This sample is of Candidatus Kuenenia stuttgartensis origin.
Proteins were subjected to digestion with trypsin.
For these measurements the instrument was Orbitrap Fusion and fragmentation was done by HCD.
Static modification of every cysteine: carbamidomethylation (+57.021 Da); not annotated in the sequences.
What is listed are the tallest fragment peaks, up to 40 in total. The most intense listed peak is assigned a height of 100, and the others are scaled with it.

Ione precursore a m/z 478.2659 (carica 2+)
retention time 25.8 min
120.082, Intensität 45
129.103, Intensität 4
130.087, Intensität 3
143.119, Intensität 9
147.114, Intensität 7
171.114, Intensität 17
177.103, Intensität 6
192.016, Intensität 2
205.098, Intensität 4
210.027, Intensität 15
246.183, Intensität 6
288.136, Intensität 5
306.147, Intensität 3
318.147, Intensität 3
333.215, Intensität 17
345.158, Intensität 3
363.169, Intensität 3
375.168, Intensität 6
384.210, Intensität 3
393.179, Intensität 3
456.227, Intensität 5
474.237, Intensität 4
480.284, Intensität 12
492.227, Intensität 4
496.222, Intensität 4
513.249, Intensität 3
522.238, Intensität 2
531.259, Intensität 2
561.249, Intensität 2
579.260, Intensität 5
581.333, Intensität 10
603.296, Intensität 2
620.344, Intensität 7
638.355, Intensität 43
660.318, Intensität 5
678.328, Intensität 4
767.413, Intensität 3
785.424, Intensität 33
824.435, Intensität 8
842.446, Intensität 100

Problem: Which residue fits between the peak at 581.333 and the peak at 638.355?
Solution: The distance between the peaks is 57.022, which fits the residue mass of glycine (G), 57.021.

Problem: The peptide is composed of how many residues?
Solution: The peptide has 9 residues.

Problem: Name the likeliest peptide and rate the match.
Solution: IGFGTFSVK (near certain, 99%)

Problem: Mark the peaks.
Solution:
120.082 F immonium
129.103 y1-H2O
130.087 y1-NH3
143.119 a2
147.114 y1
171.114 b2
177.103 GF-CO internal
205.098 GF internal
246.183 y2
288.136 FGT-H2O internal
306.147 FGT internal
333.215 y3
363.169 GFGT internal
384.210 y7-H2O++
393.179 GTFS internal
480.284 y4
581.333 y5
620.344 y6-H2O
638.355 y6
767.413 y7-H2O
785.424 y7
824.435 y8-H2O
842.446 y8

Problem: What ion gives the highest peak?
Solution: Assignment for m/z 842.446: y8, i.e. the last 8 residues (GFGTFSVK), charge 1+.

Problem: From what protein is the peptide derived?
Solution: DNA-binding protein HU-alpha (hup, Q1Q4Q2, Kuenenia stuttgartiensis), residues 45 to 53.

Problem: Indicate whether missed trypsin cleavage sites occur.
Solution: None.